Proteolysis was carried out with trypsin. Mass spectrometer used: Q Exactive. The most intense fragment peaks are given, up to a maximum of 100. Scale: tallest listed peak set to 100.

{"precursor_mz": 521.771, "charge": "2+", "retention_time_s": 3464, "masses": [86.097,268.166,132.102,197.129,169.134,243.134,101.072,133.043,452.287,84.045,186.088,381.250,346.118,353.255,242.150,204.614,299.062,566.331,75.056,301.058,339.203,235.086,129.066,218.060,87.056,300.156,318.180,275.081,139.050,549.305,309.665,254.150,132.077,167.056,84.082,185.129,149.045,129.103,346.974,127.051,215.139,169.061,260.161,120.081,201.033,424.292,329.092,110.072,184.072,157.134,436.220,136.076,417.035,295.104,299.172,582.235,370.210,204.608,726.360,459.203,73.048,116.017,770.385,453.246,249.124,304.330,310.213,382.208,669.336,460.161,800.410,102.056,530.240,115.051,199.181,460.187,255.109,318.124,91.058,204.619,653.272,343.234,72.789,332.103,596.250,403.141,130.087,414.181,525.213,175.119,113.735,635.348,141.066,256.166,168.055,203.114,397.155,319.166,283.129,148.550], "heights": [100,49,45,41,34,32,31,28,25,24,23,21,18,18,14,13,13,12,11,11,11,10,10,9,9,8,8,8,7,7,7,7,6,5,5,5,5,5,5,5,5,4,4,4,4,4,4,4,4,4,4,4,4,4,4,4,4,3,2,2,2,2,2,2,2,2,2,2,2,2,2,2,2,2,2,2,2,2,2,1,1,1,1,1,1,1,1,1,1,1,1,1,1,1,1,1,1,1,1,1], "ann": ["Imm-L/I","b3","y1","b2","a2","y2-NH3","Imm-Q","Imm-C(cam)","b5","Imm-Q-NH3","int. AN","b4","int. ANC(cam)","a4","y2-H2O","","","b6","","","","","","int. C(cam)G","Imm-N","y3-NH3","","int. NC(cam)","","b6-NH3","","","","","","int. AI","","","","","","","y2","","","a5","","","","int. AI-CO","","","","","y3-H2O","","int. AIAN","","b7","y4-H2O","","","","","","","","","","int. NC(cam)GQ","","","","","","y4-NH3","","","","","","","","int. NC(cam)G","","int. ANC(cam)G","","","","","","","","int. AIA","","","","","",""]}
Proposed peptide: PVAIANC(cam)GQL
Conf.: 0.99
Elemental formula: C44H75N13O14S; Calculated mass: 1041.5277 Da; Backbone bonds with an ion: 8 of 9; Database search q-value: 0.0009